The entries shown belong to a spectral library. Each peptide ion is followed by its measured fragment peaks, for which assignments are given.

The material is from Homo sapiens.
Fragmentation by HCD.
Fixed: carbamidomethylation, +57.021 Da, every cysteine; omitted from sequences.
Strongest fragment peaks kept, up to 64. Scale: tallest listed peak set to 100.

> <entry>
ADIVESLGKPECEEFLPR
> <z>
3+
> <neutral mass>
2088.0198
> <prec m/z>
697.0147
(129.102,31%)
(141.066,6%)
(157.648,2%)
(159.076,5%) (a2)
(173.129,4%) (int SL-CO)
(185.165,6%) (int IV-CO)
(186.124,32%) (int GK)
(187.072,9%) (b2)
(199.071,4%)
(201.123,7%) (int SL)
(213.160,6%) (int IV)
(227.103,4%) (int PE)
(229.118,7%) (int DI)
(254.150,4%)
(272.160,3%) (a3)
(272.172,10%) (y2)
(277.018,2%)
(298.140,4%) (int VES-H2O)
(299.208,4%) (int LGK)
(300.155,25%) (b3)
(312.154,4%)
(316.150,6%) (int VES)
(369.176,4%)
(385.255,4%) (y3)
(399.224,5%) (b4)
(425.263,2%)
(511.094,3%)
(532.324,4%) (y4)
(533.956,2%)
(535.333,2%)
(588.772,12%) (y9²⁺)
(661.362,7%) (y5)
(681.325,6%) (y11²⁺)
(685.813,2%)
(709.877,2%)
(717.753,2%)
(723.254,2%)
(735.513,3%)
(781.381,8%) (y13²⁺)
(790.407,4%) (y6)
(836.899,4%) (y14-H2O²⁺)
(845.910,10%) (y14²⁺)
(875.490,5%)
(879.445,4%)
(895.434,8%) (y15²⁺)
(938.262,2%)
(950.427,7%) (y7)
(966.042,2%)
(989.571,3%)
(994.900,3%)
(1079.465,5%) (y8)
(1159.487,2%)
(1176.534,100%) (y9)
(1304.597,4%)
(1361.655,8%) (y11)
(1362.624,3%)
(1429.468,3%)
(1518.878,3%)
(1569.074,3%)
(1704.203,3%)
(1742.321,2%)
(1894.250,2%)
(1938.896,2%)
(1980.758,2%)
$$$$
Estimated probability: 99%

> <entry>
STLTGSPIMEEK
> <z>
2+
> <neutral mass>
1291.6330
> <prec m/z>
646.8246
(116.072,11%)
(129.104,4%) (y1-H2O)
(130.088,3%) (y1-NH3)
(136.077,4%)
(143.082,19%)
(147.114,5%) (y1)
(159.077,4%) (int TG)
(161.093,23%) (a2)
(171.078,22%) (b2-H2O)
(183.150,3%) (int PI-CO)
(187.146,21%) (int TL-CO)
(189.088,45%) (b2)
(199.144,3%)
(199.179,3%)
(204.508,3%)
(211.145,3%) (int PI)
(215.140,25%) (int TL)
(216.100,5%)
(220.112,3%)
(226.083,4%)
(227.177,4%)
(233.766,2%)
(234.720,2%)
(244.094,57%)
(255.021,4%)
(256.167,4%)
(258.147,12%) (y2-H2O)
(272.163,4%) (int LTG)
(273.032,4%)
(274.015,4%)
(276.157,12%) (y2)
(284.011,11%)
(284.162,58%) (b3-H2O)
(302.173,11%) (b3)
(315.041,17%)
(329.185,15%)
(339.170,3%)
(355.203,3%) (int GSPI)
(357.179,100%)
(357.221,5%)
(387.188,10%) (y3-H2O)
(403.222,10%) (b4)
(405.200,10%) (y3)
(424.223,3%)
(453.983,3%)
(470.261,12%)
(471.227,4%)
(471.992,4%)
(495.993,3%)
(496.998,16%)
(507.977,5%)
(512.257,3%)
(536.242,26%) (y4)
(746.381,65%) (y6)
(761.381,4%)
(833.409,24%) (y7)
(872.438,4%)
(873.424,4%)
(890.434,88%) (y8)
(973.473,6%) (y9-H2O)
(991.484,88%) (y9)
(1001.477,9%)
(1037.547,3%)
(1104.570,25%) (y10)
$$$$
Estimated probability: 99%

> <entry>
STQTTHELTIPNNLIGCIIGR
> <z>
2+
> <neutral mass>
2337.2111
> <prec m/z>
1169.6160
(110.071,5%) (immonium H)
(175.119,2%) (y1)
(212.103,3%) (int PN)
(228.134,2%) (int NL)
(230.113,3%) (int TQ)
(232.140,8%) (y2)
(239.114,4%) (int TH)
(267.109,6%) (int HE)
(299.134,3%) (b3-H2O)
(345.224,4%) (y3)
(368.156,4%) (int THE)
(389.181,2%)
(400.184,3%) (b4-H2O)
(418.191,2%) (b4)
(439.228,2%) (int IPNN)
(458.306,3%) (y4)
(463.230,5%)
(469.202,3%) (int TTHE)
(481.239,3%) (int THEL)
(483.220,5%)
(501.230,7%) (b5-H2O)
(506.257,2%)
(552.310,2%) (int PNNLI)
(564.275,3%)
(576.311,3%)
(582.290,3%)
(594.321,2%)
(597.252,2%)
(610.291,2%)
(620.273,2%)
(628.305,10%) (a6)
(638.290,8%) (b6-H2O)
(656.300,14%) (b6)
(675.361,13%) (y6)
(757.351,5%) (a7)
(767.331,4%) (b7-H2O)
(785.343,29%) (b7)
(788.448,5%) (y7)
(870.435,4%) (a8)
(898.427,16%) (b8)
(981.462,18%) (b9-H2O)
(999.475,11%) (b9)
(1000.466,3%)
(1015.559,3%)
(1066.550,2%)
(1094.547,15%) (b10-H2O)
(1112.560,8%) (b10)
(1113.546,3%)
(1152.080,2%)
(1160.613,4%) (prec-H2O²⁺)
(1209.639,7%) (y11-NH3)
(1226.667,100%) (y11)
(1226.785,6%)
(1226.845,5%)
(1339.751,18%) (y12)
(1440.800,29%) (y13)
(1440.950,2%)
(1553.884,21%) (y14)
(1554.847,15%)
(1682.925,16%) (y15)
(1683.880,9%)
(1819.980,8%) (y16)
(1820.931,9%)
(1920.969,3%)
$$$$
Estimated probability: 99%

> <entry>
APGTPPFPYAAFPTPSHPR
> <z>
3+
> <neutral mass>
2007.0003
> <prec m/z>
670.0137
(110.073,4%) (immonium H)
(120.083,53%) (immonium F)
(129.104,3%)
(136.078,6%) (immonium Y)
(141.105,5%) (a2)
(169.100,5%) (b2)
(171.115,11%) (int TP-CO)
(173.131,9%)
(175.122,4%) (y1)
(199.111,9%) (int TP)
(201.127,3%)
(215.142,5%)
(217.137,3%) (int PF-CO)
(233.131,3%)
(238.122,3%) (int PGT-H2O)
(243.137,3%)
(245.133,3%) (int PF)
(256.133,4%) (int PGT)
(272.176,8%) (y2)
(282.149,3%)
(294.186,3%)
(297.166,7%) (y5²⁺)
(309.160,4%) (b4-H2O)
(327.171,7%) (b4)
(332.166,5%) (int PYA)
(342.187,8%) (int PPF)
(383.207,7%)
(396.219,6%) (y7²⁺)
(403.203,3%) (int PYAA)
(496.270,4%) (y4)
(500.257,4%)
(576.298,4%) (y5-NH3)
(593.325,52%) (y5)
(597.312,5%) (int PGTPPF)
(602.309,4%) (int PPFPY)
(603.296,4%)
(650.342,5%) (b7-H2O)
(668.350,18%) (b7)
(673.344,5%) (int PPFPYA)
(694.373,13%) (y6)
(704.359,3%)
(744.383,9%) (y13²⁺)
(747.398,4%) (b8-H2O)
(773.417,9%) (y7-H2O)
(791.428,100%) (y7)
(815.419,3%)
(841.438,8%) (y15²⁺)
(841.942,11%) (y15²⁺ M+1)
(879.507,3%)
(891.455,4%)
(902.955,3%)
(903.461,5%)
(928.470,12%) (b9)
(930.456,3%)
(938.497,11%) (y8)
(999.512,14%) (b10)
(1001.497,3%)
(1009.538,6%) (y9)
(1052.532,5%) (b11-H2O)
(1053.552,4%)
(1070.546,22%) (b11)
(1080.585,3%) (y10)
(1217.610,5%) (b12)
(1341.702,3%)
$$$$
Estimated probability: 98%

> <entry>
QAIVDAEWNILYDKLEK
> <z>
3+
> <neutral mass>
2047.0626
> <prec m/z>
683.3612
(101.071,24%) (a1)
(102.055,24%) (immonium E)
(104.053,17%)
(110.071,35%)
(120.080,100%)
(129.102,71%) (y1-H2O)
(130.065,18%)
(136.075,54%) (immonium Y)
(137.116,77%)
(143.117,16%)
(147.112,17%) (y1)
(155.081,25%)
(157.133,17%)
(159.091,60%) (immonium W)
(166.049,10%)
(171.112,11%)
(172.106,20%) (a2)
(173.127,19%)
(175.118,19%)
(182.091,11%) (b2-H2O)
(183.076,38%) (b2-NH3)
(183.148,12%)
(185.128,14%)
(185.164,17%)
(187.071,13%)
(187.106,12%)
(199.107,11%)
(199.179,10%)
(200.102,76%) (b2)
(200.139,11%)
(201.123,20%)
(215.101,11%)
(228.134,13%)
(229.153,10%)
(268.165,13%)
(277.117,17%)
(296.159,13%) (b3-NH3)
(301.128,13%)
(313.186,14%) (b3)
(334.139,10%)
(509.269,10%) (b5-H2O)
(517.334,16%) (y4)
(618.355,11%)
(661.364,11%) (y10²⁺)
(709.346,28%) (b7-H2O)
(716.419,11%)
(717.435,20%)
(718.426,11%)
(722.452,12%)
(795.421,39%) (y6)
(818.913,21%) (y13²⁺)
(868.443,13%) (y14²⁺)
(887.538,19%)
(888.544,23%)
(892.557,15%)
(908.505,49%) (y7)
(1009.470,14%) (b9-H2O)
(1017.577,18%)
(1021.588,25%) (y8)
(1135.638,15%) (y9)
(1163.641,13%)
(1164.652,41%)
(1165.639,11%)
(1168.661,22%)
$$$$
Estimated probability: 99%

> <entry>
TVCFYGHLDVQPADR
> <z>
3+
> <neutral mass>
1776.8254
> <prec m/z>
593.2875
(110.072,20%) (immonium H)
(113.072,10%)
(120.082,14%) (immonium F)
(131.083,18%)
(136.077,20%) (immonium Y)
(141.067,9%)
(159.078,20%)
(167.095,6%) (int GH-CO)
(173.129,10%) (a2)
(175.092,6%)
(175.120,28%) (y1)
(195.089,13%) (int GH)
(203.086,13%)
(212.141,8%)
(223.092,8%)
(229.623,6%) (y4²⁺)
(240.136,27%)
(251.087,3%)
(251.152,5%) (int HL)
(258.147,5%)
(273.120,3%) (y2-NH3)
(283.146,3%)
(284.647,5%) (y5-H2O²⁺)
(350.156,3%)
(355.072,7%)
(358.153,11%) (int YGH)
(361.188,5%) (y3)
(423.200,8%) (int GHLD)
(441.210,10%) (y4-NH3)
(458.239,100%) (y4)
(505.224,5%) (int FYGH)
(525.775,26%) (y9²⁺)
(554.284,20%) (y10²⁺)
(569.272,7%) (y5-NH3)
(580.242,11%)
(586.300,23%) (y5)
(587.294,8%)
(608.233,11%)
(618.309,5%)
(635.820,21%) (y11²⁺)
(685.368,37%) (y6)
(707.301,6%)
(709.355,19%) (y12²⁺)
(721.315,9%)
(724.391,6%)
(751.857,3%)
(752.351,9%)
(760.345,5%)
(760.856,55%)
(800.396,57%) (y7)
(802.389,6%)
(810.389,19%)
(810.890,23%)
(836.347,12%)
(913.481,63%) (y8)
(915.476,5%)
(935.415,11%)
(960.467,3%)
(1050.549,12%) (y9)
(1063.470,6%)
(1093.483,7%) (b9)
(1107.565,19%) (y10)
(1162.534,5%)
(1270.625,6%) (y11)
$$$$
Estimated probability: 99%